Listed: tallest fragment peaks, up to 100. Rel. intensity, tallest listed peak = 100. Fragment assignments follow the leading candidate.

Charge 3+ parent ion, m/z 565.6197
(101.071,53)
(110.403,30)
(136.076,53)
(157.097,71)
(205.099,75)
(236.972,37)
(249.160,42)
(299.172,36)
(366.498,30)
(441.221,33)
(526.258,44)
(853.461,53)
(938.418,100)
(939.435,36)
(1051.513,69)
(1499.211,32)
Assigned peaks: 938.418 -> y9, 1051.513 -> y10 +L, 526.258 -> y10++, 205.099 -> a2, 299.172 -> int QGL, 101.071 -> Imm-Q
Top candidate: TMQGLILGSDGEKMSK
How sure: weak, 60%
Lower-ranked matches: n/a
Neutral mass: 1693.837 Da

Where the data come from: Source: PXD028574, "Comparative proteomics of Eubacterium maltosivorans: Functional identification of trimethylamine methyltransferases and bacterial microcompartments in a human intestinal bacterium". This sample is of Eubacterium maltosivorans origin. Conditions of this sample: material: cells; medium: basal medium with 2.5 g/L peptone and 2.5 g/L yeast extract; treatment: carnitine; dose: 20 mM; time: late exponential phase. The protease used was trypsin. Data were collected with HCD fragmentation on Orbitrap Exploris 480.